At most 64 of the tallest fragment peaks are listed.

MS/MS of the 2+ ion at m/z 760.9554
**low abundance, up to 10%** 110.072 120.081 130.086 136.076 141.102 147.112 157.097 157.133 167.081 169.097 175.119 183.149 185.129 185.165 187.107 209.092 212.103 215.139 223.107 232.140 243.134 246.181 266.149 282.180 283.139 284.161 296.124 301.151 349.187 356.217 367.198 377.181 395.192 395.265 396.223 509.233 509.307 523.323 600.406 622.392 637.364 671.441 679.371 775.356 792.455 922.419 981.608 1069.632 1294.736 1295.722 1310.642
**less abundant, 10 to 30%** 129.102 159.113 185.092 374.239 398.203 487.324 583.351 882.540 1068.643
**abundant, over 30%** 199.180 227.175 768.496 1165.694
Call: IIEPSVNPALIGAVK
Certainty: 99%
Mods: none
Calculated monoisotopic mass: 1519.8974 Da
Intensity explained: 81%
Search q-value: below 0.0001
Assignments: 129.10 (y1-18), 130.09 (y1-17), 141.10 (internal PA-28), 147.11 (y1), 157.10 (internal PS-28), 157.13 (internal AL-28), 159.11 (internal SV-28), 167.08 (internal PS-18), 169.10 (internal PA), 185.09 (internal PS), 185.13 (internal AL), 187.11 (internal SV), 199.18 (a2), 212.10 (internal NP), 215.14 (internal IE-28), 227.18 (b2), 243.13 (internal IE), 246.18 (y2), 266.15 (internal PSV-18), 282.18 (internal PAL), 283.14 (internal NPA), 284.16 (internal PSV), 301.15 (internal SVN), 356.22 (b3), 374.24 (y4), 395.27 (internal PALI), 396.22 (internal NPAL), 398.20 (internal PSVN), 487.32 (y5), 523.32 (internal PALIGA), 583.35 (y12^2), 600.41 (y6), 671.44 (y7), 768.50 (y8), 882.54 (y9), 981.61 (y10), 1068.64 (y11), 1165.69 (y12), 1294.74 (y13)

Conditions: Sample species: Salmonella enterica subsp. enterica serovar Cerro. The sample: strain: Cerro 87; material: cell lysate pull-down; medium: LB; treatment: PT-modified DNA probe B12 pull-down. Digest: trypsin. Instrument = Q Exactive.